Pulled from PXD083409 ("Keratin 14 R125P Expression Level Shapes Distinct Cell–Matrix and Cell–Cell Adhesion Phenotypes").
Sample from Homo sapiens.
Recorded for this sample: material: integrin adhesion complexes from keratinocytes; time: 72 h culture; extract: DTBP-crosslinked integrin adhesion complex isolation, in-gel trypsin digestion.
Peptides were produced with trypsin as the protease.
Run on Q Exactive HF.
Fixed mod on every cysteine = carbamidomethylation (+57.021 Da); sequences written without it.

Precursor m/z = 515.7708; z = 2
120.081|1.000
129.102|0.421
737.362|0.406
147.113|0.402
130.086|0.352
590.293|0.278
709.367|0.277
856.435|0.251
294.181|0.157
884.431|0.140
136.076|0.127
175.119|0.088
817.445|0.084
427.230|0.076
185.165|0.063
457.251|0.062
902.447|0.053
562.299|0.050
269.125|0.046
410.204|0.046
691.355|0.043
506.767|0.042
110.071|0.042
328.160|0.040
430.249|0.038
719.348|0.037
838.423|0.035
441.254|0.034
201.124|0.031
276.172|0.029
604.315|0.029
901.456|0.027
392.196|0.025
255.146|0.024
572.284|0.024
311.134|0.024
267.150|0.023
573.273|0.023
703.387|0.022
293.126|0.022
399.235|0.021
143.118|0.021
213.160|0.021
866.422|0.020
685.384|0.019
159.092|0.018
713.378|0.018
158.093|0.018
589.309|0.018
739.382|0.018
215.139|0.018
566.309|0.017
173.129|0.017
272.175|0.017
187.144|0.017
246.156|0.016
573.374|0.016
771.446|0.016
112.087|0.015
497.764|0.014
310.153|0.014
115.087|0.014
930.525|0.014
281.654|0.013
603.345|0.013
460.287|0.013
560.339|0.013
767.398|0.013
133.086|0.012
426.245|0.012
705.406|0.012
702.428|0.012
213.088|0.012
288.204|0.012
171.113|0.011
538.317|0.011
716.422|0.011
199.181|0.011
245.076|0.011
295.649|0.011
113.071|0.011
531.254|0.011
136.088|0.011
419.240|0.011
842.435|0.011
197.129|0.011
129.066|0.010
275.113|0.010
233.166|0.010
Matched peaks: 147.11 is y1 | 294.18 is y2 | 441.25 is y3 | 604.32 is y4 | 703.39 is y5 | 430.25 is y6++ | 328.16 is b2 | 427.23 is b3 | 590.29 is b4 | 295.65 is b4++ | 737.36 is b5 | 884.43 is b6 | 129.10 is y1-H2O | 130.09 is y1-NH3 | 276.17 is y2-H2O | 310.15 is b2-H2O | 311.13 is b2-NH3 | 410.20 is b3-NH3 | 572.28 is b4-H2O | 573.27 is b4-NH3 | 719.35 is b5-H2O | 866.42 is b6-H2O | 399.24 is a3 | 562.30 is a4 | 709.37 is a5 | 856.44 is a6 | 506.77 is prec-H2O++ | 419.24 is int(RVY) | 566.31 is int(RVYF) | 112.09 is R-NH3 immonium | 120.08 is F immonium | 136.08 is Y immonium
ID: [+42.0106]-ERVYFFK
Chance of being right: 0.70